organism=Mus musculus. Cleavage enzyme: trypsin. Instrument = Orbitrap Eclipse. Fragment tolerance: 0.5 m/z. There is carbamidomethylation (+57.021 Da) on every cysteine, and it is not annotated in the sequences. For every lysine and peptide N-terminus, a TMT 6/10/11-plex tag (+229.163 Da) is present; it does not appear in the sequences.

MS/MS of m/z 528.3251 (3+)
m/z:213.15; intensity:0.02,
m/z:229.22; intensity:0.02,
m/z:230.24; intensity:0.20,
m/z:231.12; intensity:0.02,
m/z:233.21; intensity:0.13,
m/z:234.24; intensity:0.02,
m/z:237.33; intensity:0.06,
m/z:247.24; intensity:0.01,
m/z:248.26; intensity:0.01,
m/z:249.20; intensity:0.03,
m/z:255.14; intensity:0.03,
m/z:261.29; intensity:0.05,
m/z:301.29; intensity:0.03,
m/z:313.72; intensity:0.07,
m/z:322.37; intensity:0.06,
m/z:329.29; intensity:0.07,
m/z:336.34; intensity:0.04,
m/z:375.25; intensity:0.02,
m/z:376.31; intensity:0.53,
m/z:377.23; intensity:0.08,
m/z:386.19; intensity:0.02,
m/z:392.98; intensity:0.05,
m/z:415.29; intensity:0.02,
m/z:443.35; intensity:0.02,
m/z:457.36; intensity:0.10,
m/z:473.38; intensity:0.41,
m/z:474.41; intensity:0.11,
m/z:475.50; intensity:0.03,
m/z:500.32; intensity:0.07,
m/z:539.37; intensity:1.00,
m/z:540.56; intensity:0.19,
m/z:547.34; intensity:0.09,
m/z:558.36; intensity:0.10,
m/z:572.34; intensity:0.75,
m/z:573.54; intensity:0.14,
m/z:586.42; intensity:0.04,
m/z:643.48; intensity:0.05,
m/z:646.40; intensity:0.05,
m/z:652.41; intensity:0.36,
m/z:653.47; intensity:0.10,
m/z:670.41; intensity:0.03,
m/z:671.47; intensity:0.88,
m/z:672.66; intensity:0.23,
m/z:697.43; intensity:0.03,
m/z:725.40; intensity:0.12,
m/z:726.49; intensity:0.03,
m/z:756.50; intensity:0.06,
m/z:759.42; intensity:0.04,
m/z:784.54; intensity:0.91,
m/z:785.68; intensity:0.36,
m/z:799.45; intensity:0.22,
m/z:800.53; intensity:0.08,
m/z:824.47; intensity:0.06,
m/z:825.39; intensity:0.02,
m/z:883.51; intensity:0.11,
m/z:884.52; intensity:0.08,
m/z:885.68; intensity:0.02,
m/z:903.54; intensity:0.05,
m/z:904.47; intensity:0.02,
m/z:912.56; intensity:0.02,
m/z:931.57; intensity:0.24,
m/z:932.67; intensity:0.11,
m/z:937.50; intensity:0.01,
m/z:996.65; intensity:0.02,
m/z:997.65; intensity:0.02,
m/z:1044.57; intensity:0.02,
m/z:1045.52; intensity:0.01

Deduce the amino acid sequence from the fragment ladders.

The precursor, m/z 528.3251 with charge state 3+, has neutral mass 1581.953 Da.

y ladder as read from the C-terminus, with water plus a proton (19.018) as the base:
y1 376.31: +357.29 = K(+229.16)
y2 539.37: +163.06 = Y
y3 652.41: +113.04 = L/I
y4 799.45: +147.04 = F
y5 912.56: +113.11 = L/I
MH+ - last y ion: 670.40 = a stretch that the mass alone does not identify

b ladder, read from the N-terminal end, beginning with a proton (1.007):
b1 329.29: +328.28 = V with the terminal +229.16
b2 457.36: +128.07 = Q
b3 572.34: +114.98 = D
b4 671.47: +99.13 = V
b5 784.54: +113.07 = L/I
b6 931.57: +147.03 = F
b7 1044.57: +113.00 = L/I
The last b ion falls 520.38 short of MH+ minus water, which corresponds to a gap that fits K(+229.16) + Y (order open)

Peptide matched to the spectrum: VQDVLFLYK, computed mass 1581.954 Da. Telling L from I takes more than these masses.

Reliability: confident
Fragment matches: 376.31 y1, 539.37 y2, 652.41 y3, 799.45 y4, 912.56 y5, 329.29 b1, 457.36 b2, 572.34 b3, 671.47 b4, 336.34 b4²⁺, 784.54 b5, 392.98 b5²⁺, 931.57 b6, 1044.57 b7, 301.29 a1, 377.23 y1+i, 540.56 y2+i, 573.54 b3+i, 653.47 y3+i, 672.66 b4+i, 785.68 b5+i, 800.53 y4+i, 932.67 b6+i, 1045.52 b7+i